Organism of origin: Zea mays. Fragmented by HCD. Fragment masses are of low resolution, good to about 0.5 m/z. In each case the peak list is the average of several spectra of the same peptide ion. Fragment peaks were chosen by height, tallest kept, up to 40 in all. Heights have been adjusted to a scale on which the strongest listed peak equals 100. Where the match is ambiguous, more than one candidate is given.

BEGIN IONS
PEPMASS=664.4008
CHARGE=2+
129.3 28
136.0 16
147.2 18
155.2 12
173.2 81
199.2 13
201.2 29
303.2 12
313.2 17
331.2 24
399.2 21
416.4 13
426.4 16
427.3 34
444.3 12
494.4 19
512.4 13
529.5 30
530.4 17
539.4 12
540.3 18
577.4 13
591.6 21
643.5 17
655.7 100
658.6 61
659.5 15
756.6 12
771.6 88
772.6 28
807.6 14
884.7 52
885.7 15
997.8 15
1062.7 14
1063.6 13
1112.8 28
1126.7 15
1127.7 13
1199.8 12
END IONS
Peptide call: QSDLLIELIRK
Assignment confidence: 99%
Modifications: none
Molecular formula: C59H106N16O18
Theoretical neutral mass: 1326.7871 Da
Intensity explained: 67%
Backbone bonds with an ion: 9 of 10
Protein match: Methionine S-methyltransferase (MMT1, Q8W519)
Stretches of unproven order: I9-R10
Fragment ions:
147.2 y1
199.2 b2-17
303.2 y2 or a3
313.2 b3-18
331.2 b3
416.4 y3
426.4 b4-18
427.3 b4-17
444.3 b4
512.4 y4-17
529.5 y4
539.4 b5-18
540.3 b5-17
591.6 b10(2+) or y10-18(2+)
655.7 prec-18(2+)
658.6 y5
659.5 y5 13C
771.6 y6
772.6 y6 13C
884.7 y7
885.7 y7 13C
997.8 y8
1112.8 y9
1199.8 y10